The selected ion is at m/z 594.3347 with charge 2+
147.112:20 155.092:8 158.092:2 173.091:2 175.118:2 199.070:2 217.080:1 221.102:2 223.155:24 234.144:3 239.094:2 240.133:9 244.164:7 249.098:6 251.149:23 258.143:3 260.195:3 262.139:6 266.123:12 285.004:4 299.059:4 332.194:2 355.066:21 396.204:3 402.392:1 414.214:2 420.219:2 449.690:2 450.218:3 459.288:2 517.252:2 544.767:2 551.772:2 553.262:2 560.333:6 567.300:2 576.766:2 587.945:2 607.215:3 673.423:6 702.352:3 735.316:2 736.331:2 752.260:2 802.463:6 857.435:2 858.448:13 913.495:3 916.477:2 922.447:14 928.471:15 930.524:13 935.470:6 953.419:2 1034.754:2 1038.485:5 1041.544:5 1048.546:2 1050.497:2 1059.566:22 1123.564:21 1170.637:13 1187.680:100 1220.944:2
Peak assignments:
147.112  y1 +K
260.195  y2 +I
459.288  y4 +QA
560.333  y5 +T
673.423  y6 +L
802.463  y7 +E
930.524  y8 +Q
1059.566  y9 +E
258.143  b2 +KE
857.435  b7
928.471  b8 +A
1041.544  b9 +I
913.495  y8-NH3
240.133  b2-H2O
420.219  b7-H2O^2+
Best match: KEQELTQAIK
Confidence: 99%
Other possibilities: none
Molecular formula: C51H90N14O18
Share of listed intensity explained: 25%
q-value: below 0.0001
Source protein: ESF1 homolog (ESF1, Q9H501)
Position in protein: 800-809
Taxon: Homo sapiens
Precursor neutral mass: 1186.655 Da
Residues the ladder does not order: none

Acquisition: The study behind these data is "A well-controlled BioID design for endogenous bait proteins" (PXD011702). The sample analysed here came from Homo sapiens. Proteins were proteolysed with trypsin. The instrument was Q Exactive. Charge deconvolution was applied to those fragments whose charge was readable.